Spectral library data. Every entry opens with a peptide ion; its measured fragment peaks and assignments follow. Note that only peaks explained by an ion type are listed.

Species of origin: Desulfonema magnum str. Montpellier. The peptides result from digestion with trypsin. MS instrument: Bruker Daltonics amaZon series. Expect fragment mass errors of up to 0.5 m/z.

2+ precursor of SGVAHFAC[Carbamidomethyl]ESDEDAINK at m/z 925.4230
1) 261.05 / 302 y2
2) 374.24 / 272 y3
3) 434.26 / 89 b5-H2O
4) 445.21 / 999 y4
5) 452.19 / 368 b5
6) 560.16 / 143 y5
7) 599.31 / 653 b6
8) 670.33 / 385 b7
9) 689.43 / 696 y6
10) 738.80 / 97 b14²⁺
11) 795.12 / 362 y14-H2O²⁺ or b15²⁺
12) 803.88 / 298 y14²⁺
13) 804.28 / 177 y7
14) 830.35 / 364 b8
15) 852.33 / 522 b16²⁺
16) 891.50 / 544 y8
17) 959.47 / 498 b9
18) 1020.46 / 218 y9
19) 1180.71 / 204 y10
20) 1251.56 / 485 y11
21) 1398.75 / 451 y12
22) 1405.67 / 715 b13
23) 1476.67 / 118 b14
24) 1589.76 / 536 b15
Certainty: near certain

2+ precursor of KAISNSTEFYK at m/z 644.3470
1) 136.01 / 96 immonium Y
2) 400.41 / 149 b4
3) 457.32 / 182 y3
4) 479.41 / 76 y8-H2O²⁺
5) 601.41 / 225 b6
6) 687.53 / 211 y5
7) 702.47 / 183 b7
8) 814.48 / 75 b8-NH3
9) 831.58 / 265 b8
10) 1088.72 / 619 y9
11) 1142.68 / 155 y10-NH3
12) 1159.67 / 999 y10
Certainty: near certain

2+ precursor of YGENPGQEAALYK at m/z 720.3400
1) 310.03 / 425 y2
2) 436.23 / 119 a4
3) 446.21 / 143 b4-H2O
4) 464.23 / 599 b4
5) 488.86 / 358 y9²⁺
6) 494.27 / 211 y4
7) 610.24 / 107 y11²⁺
8) 618.43 / 168 b6
9) 676.39 / 132 y6-H2O
10) 711.27 / 999 precursor-H2O²⁺
11) 822.43 / 196 y7
12) 879.71 / 113 y8
13) 946.49 / 196 b9
14) 976.62 / 931 y9
15) 1293.72 / 327 b12
Certainty: near certain